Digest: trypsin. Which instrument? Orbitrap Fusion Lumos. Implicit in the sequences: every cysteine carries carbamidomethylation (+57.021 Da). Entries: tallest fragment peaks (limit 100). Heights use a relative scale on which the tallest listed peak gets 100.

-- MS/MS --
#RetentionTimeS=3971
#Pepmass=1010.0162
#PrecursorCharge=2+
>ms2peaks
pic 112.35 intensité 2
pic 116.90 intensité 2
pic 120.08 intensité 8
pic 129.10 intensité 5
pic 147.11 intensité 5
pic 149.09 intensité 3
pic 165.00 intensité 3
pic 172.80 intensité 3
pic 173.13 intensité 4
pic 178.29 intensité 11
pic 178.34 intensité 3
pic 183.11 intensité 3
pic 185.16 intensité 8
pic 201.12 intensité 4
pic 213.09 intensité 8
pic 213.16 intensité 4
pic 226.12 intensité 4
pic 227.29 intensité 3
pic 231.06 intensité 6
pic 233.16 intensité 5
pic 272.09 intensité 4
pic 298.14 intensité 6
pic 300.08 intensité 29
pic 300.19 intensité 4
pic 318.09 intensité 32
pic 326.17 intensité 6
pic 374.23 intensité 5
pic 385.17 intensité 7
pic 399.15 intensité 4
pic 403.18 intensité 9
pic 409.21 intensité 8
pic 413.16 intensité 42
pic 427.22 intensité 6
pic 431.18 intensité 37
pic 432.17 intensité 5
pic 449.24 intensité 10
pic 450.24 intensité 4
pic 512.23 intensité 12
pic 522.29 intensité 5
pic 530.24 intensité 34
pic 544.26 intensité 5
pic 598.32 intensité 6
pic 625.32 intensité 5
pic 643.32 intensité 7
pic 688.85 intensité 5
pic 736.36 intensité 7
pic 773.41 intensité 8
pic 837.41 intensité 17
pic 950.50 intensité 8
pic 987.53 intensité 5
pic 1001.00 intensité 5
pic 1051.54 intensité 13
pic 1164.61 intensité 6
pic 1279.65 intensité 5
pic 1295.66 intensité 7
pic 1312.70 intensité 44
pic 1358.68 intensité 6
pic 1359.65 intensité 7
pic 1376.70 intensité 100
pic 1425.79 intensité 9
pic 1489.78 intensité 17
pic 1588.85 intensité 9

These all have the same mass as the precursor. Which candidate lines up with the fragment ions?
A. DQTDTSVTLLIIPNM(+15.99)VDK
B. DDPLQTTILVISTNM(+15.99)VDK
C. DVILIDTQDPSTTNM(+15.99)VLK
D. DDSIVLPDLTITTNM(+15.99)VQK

Option D.

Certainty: near certain, 99%
Labelled peaks: y1-H2O 129.10 | y1 147.11 | internal SI-CO 173.13 | internal SI-H2O 183.11 | internal IV-CO 185.16 | internal SI 201.12 | internal PD 213.09 | internal IV 213.16 | b2 231.06 | b3-H2O 300.08 | internal SIV 300.19 | b3 318.09 | internal LPD 326.17 | y3 374.23 | a4 403.18 | b4-H2O 413.16 | internal PDLT 427.22 | b4 431.18 | b5-H2O 512.23 | b5 530.24 | b6-H2O 625.32 | b6 643.32 | y12++ 688.85 | y6 736.36 | y7-CH4SO 773.41 | y7 837.41 | y8 950.50 | parent-H2O++ 1001.00 | y9 1051.54 | y10 1164.61 | y11 1279.65 | y12-CH4SO 1312.70 | y12-H2O 1358.68 | y12 1376.70 | y13-CH4SO 1425.79 | y13 1489.78 | y14 1588.85